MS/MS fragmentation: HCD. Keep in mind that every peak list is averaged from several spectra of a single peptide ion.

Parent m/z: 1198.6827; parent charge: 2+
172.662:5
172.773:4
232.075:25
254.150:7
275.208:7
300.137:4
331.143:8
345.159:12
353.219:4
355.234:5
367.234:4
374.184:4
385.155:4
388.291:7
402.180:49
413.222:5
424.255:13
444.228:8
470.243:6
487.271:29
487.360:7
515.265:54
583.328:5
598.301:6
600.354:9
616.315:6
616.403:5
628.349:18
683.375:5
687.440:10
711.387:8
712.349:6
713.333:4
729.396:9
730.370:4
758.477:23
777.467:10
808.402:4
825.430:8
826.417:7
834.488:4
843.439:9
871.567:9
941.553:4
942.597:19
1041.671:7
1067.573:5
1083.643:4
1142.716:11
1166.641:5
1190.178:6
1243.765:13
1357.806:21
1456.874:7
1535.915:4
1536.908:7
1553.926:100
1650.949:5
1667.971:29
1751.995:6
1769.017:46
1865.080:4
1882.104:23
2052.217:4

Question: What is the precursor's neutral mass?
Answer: The neutral mass is 2395.351 Da, from (m/z − 1.00728) × 2.

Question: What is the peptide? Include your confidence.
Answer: AC[+57.0215]IGIITNPVNTTVAIAAEVLKK (very high)

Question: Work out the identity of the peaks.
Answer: 275.208 y2 +KK | 388.291 y3 +L | 487.360 y4 +V | 616.403 y5 +E | 687.440 y6 +A | 758.477 y7 +A | 871.567 y8 +I | 942.597 y9 +A | 1041.671 y10 +V | 1142.716 y11 +T | 1243.765 y12 +T | 1357.806 y13 +N | 1456.874 y14 +V | 1553.926 y15 +P | 777.467 y15 2+ | 1667.971 y16 +N | 834.488 y16 2+ | 1769.017 y17 +T | 1882.104 y18 +I | 941.553 y18 2+ | 2052.217 y20 +GI | 232.075 b2 +AC[+57.0215] | 345.159 b3 +I | 402.180 b4 +G | 515.265 b5 +I | 628.349 b6 +I | 729.396 b7 +T | 843.439 b8 +N | 1535.915 y15-H2O | 1536.908 y15-NH3 | 1650.949 y16-NH3 | 1751.995 y17-NH3 | 1865.080 y18-NH3 | 711.387 b7-H2O | 825.430 b8-H2O | 826.417 b8-NH3 | 374.184 a4 | 487.271 a5 | 600.354 a6 | 1190.178 prec-NH3 2+ | 331.143 int C[+57.0215]IG | 355.234 int VAIA | 444.228 int C[+57.0215]IGI

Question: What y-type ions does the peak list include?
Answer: y2, y3, y4, y5, y6, y7, y8, y9, y10, y11, y12, y13, y14, y15, y16, y17, y18 and y20.

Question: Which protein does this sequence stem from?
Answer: Malate dehydrogenase (mdh, P61889), residues 112 to 134.

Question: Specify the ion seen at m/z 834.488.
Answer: The peak at m/z 834.488 belongs to y16 2+, i.e. the last 16 residues (NPVNTTVAIAAEVLKK), charge 2+.